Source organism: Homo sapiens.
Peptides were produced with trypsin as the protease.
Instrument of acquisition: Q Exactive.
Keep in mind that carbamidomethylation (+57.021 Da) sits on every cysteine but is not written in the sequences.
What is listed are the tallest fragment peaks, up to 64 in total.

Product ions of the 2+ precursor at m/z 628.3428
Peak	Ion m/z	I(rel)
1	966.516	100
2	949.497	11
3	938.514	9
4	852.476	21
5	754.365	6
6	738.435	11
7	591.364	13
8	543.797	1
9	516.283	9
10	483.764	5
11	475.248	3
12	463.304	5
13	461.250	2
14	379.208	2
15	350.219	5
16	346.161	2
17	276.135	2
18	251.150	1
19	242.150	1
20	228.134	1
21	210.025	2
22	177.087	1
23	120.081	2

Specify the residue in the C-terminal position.
Serine, S.

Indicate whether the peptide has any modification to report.
Negative.

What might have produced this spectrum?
{"VIHLQFNNIAS": "almost certain"}

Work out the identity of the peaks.
120.08 (immonium F), 177.09 (y2), 228.13 (internal NI), 242.15 (internal LQ), 251.15 (internal IH), 276.14 (internal QF), 350.22 (b3), 379.21 (internal HLQ), 463.30 (b4), 475.25 (b8-NH3++), 483.76 (b8++), 591.36 (b5), 738.44 (b6), 852.48 (b7), 949.50 (b8-NH3), 966.52 (b8)